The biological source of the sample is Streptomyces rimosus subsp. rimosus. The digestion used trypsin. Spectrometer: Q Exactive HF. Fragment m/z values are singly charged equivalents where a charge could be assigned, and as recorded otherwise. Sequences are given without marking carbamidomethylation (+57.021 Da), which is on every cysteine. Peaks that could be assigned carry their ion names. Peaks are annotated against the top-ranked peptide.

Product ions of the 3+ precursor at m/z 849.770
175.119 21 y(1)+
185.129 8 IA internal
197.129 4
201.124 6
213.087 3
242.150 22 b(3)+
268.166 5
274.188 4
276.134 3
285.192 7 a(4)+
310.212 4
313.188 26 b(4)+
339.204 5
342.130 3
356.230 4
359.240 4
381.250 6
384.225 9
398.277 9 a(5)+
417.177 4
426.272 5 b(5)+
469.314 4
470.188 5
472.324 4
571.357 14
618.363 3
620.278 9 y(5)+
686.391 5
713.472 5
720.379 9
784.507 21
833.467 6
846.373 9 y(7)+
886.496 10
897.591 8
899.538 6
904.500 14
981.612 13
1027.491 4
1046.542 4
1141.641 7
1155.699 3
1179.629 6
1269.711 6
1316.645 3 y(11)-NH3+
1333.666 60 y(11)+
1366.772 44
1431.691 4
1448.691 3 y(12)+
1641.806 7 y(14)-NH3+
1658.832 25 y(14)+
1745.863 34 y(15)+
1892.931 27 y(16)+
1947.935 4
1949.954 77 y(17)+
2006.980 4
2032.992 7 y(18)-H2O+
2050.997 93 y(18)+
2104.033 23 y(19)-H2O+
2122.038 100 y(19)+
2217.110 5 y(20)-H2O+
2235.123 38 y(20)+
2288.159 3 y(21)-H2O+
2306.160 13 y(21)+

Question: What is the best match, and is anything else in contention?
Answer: AGIALATGFSPLDFAIRPEGWSDR (confident, 99%)